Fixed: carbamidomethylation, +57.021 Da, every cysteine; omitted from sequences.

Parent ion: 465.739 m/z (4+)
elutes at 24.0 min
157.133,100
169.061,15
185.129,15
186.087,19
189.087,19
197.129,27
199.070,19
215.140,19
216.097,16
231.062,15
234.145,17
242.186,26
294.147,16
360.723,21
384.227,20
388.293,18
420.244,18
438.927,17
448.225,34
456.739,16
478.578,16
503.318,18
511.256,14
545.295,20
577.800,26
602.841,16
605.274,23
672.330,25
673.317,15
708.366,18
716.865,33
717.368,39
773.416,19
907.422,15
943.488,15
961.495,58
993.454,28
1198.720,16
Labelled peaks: y3 +LKK (388.293), y4 +D (503.318), y8 (961.495), y9^2 +K (545.295), y12^2 +DDL (716.865), y13^2 +L (773.416), b2 +AN (186.087), y8-H2O (943.488), b2-NH3 (169.061), y12^2 M+1 (717.368)
Leading candidate: ANELDDLKTNNEDLKK
Reliability: fairly confident
Modified residues: none; Chemical formula: C77H130N22O31; Explained intensity: 29%; Organism: Saccharomyces cerevisiae; Order not fixed by the main ion series: A1-N2, D5-L7, T9-E12, L14-K16

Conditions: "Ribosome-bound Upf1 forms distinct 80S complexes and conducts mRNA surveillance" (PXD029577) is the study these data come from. The sample was sourced from Saccharomyces cerevisiae. Recorded for this sample: method: Orbitrap Fusion Lumos, C-terminal FLAG tag dataset. The digesting enzyme was trypsin.